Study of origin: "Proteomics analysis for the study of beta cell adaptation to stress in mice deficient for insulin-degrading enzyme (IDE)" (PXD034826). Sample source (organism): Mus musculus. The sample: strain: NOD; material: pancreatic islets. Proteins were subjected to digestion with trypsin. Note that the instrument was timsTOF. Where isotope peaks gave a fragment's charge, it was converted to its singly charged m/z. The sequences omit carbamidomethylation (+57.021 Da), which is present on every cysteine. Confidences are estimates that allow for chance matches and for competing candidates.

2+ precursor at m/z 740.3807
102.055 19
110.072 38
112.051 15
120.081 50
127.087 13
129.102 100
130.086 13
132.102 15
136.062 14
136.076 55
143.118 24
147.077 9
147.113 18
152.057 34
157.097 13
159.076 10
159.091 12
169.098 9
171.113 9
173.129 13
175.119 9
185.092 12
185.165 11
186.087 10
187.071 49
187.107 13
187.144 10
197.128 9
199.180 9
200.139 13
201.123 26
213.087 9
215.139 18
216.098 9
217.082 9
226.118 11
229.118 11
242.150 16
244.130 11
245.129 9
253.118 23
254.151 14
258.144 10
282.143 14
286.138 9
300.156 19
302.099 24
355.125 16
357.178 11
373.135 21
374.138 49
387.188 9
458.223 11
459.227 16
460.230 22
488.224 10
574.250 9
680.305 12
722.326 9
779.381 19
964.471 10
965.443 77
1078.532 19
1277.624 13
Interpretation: AGQHSQAVADLQAAL
Assignment confidence: 80%
Other contenders: another sequence or form - 20%
What each peak is:
- 965.443: b10
- 110.072: immonium H
- 779.381: b8
- 1078.532: b11
- 132.102: y1
- 1277.624: b13
- 680.305: b7